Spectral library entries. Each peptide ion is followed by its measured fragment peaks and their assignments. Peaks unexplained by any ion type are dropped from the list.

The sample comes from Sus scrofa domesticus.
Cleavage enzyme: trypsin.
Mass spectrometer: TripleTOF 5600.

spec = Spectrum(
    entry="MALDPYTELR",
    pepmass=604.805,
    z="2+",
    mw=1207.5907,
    productMz=np.array([175.090, 203.085, 389.709, 431.196, 518.291, 681.354, 778.411, 893.437, 1006.524, 1077.556]),
    rel=np.array([66, 170, 88, 145, 67, 64, 999, 374, 226, 105]),
    label=["a2+", "b2+", "y6++", "b4+", "y4+", "y5+", "y6+", "y7+", "y8+", "y9+"]
)
P(correct): 99%

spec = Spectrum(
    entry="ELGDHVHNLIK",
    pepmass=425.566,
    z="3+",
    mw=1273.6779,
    productMz=np.array([129.102, 130.087, 147.113, 215.139, 225.124, 260.199, 310.114, 344.857, 430.758, 487.326, 499.248, 507.783, 534.229, 573.322, 624.381, 723.448, 770.364, 884.402, 975.544, 997.482, 1032.563, 1274.691]),
    rel=np.array([141, 126, 114, 296, 255, 200, 152, 152, 132, 337, 338, 123, 94, 196, 170, 127, 153, 347, 127, 118, 999, 589]),
    label=["y1-H2O+", "y1-NH3+", "y1+", "a2+", "b2-H2O+", "y2+", "GDH internal", "y9+++", "y7++", "y4+", "b9-H2O++", "y9-H2O++", "b5-H2O+", "y10++", "y5+", "y6+", "b7-H2O+", "b8-H2O+", "y8+", "b9-H2O+", "y9+", "parent+"]
)
P(correct): 99%

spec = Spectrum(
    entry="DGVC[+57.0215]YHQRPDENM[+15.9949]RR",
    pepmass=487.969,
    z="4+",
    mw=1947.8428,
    productMz=np.array([110.071, 133.043, 145.061, 173.056, 175.119, 244.127, 272.122, 721.340, 869.425, 1217.580, 1290.640, 1354.642, 1453.714, 1517.709, 1613.741, 1660.714, 1677.743, 1712.809, 1776.803, 1833.831, 1948.862]),
    rel=np.array([30, 42, 33, 51, 65, 63, 76, 92, 42, 33, 54, 89, 82, 170, 310, 102, 823, 40, 165, 110, 999]),
    label=["H immonium", "C(cam) immonium", "a2+", "b2+", "y1+", "a3+", "b3+", "y5+", "y7-CH4SO+", "y9+", "y10-CH4SO+", "y10+", "y11-CH4SO+", "y11+", "y12-CH4SO+", "y12-NH3+", "y12+", "y13-CH4SO+", "y13+", "y14+", "parent+"]
)
P(correct): 99%